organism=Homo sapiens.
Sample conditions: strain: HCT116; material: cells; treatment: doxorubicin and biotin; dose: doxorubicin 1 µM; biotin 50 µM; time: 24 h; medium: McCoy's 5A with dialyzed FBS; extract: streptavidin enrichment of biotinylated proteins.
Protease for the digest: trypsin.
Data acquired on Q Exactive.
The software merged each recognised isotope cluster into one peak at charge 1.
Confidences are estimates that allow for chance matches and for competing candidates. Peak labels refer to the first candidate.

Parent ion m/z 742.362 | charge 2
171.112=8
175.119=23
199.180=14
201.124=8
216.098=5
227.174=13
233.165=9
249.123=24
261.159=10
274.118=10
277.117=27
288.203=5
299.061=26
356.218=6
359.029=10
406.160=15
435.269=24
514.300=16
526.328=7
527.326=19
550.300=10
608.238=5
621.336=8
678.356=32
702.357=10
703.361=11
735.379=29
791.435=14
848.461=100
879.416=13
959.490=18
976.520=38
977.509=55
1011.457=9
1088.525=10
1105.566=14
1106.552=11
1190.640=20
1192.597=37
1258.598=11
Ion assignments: 175.119: y1, 288.203: y2, 435.269: y3, 678.356: y5, 791.435: y6, 848.461: y7, 976.520: y8, 1105.566: y9, 1192.597: y10, 959.490: y8-NH3, 274.118: b3-H2O, 171.112: internal GI, 233.165: internal FL-CO, 249.123: internal EF-CO, 261.159: internal FL, 277.117: internal EF
Peptide matches:
1) GSFSEQGINEFLR (confidence 0.99)
PTMs: none
Elemental formula: C65H98N18O22
Theoretical neutral mass: 1482.7103 Da
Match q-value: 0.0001
From protein: Protein disulfide-isomerase A6 (PDIA6, Q15084)
Protein positions: 374-386
Species: Homo sapiens
Residues whose order the peaks leave open: G1-F3, N9-E10